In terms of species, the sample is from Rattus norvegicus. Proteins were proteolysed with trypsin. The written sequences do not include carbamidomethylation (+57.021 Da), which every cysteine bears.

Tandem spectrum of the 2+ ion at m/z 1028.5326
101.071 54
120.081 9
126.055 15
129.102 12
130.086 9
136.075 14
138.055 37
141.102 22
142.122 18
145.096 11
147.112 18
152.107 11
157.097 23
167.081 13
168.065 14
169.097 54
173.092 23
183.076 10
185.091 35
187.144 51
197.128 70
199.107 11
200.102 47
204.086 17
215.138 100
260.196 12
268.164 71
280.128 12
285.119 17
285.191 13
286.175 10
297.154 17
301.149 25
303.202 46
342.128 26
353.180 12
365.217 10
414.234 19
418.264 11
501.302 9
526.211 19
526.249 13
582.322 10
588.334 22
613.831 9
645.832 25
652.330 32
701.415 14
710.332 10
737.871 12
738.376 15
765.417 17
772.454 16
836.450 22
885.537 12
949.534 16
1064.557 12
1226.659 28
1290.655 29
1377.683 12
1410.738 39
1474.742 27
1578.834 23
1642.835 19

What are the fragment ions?
147.112 y1
260.196 y2
418.264 y4
652.330 y6
765.417 y7
836.450 y8
949.534 y9
1064.557 y10
1290.655 y12
645.832 y12++
1377.683 y13
1474.742 y14
737.871 y14++
1642.835 y16
215.138 b2
286.175 b3
414.234 b4
582.322 b6
129.102 y1-H2O
130.086 y1-NH3
501.302 y5-CH4SO
588.334 y6-CH4SO
701.415 y7-CH4SO
772.454 y8-CH4SO
885.537 y9-CH4SO
1226.659 y12-CH4SO
613.831 y12-CH4SO++
1410.738 y14-CH4SO
1578.834 y16-CH4SO
197.128 b2-H2O
268.164 b3-H2O
187.144 a2
141.102 internal PA-CO
145.096 internal TA-CO
157.097 internal PS-CO
167.081 internal PS-H2O
169.097 internal PA
173.092 internal TA
185.091 internal PS
200.102 internal AQ
297.154 internal AQP
301.149 internal TAQ
342.128 internal PED
353.180 internal PAPS
526.211 internal PSPED
526.249 internal PEDLA
101.071 imm. Q
738.376 y14++ isotope

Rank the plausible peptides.
LTAQPAPSPEDLALSM(+15.99)GTIK (99%)

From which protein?
Alpha-1-inhibitor 3 (A1i3, P14046), residues 1220 to 1239; number of other genes with the same peptide: 2.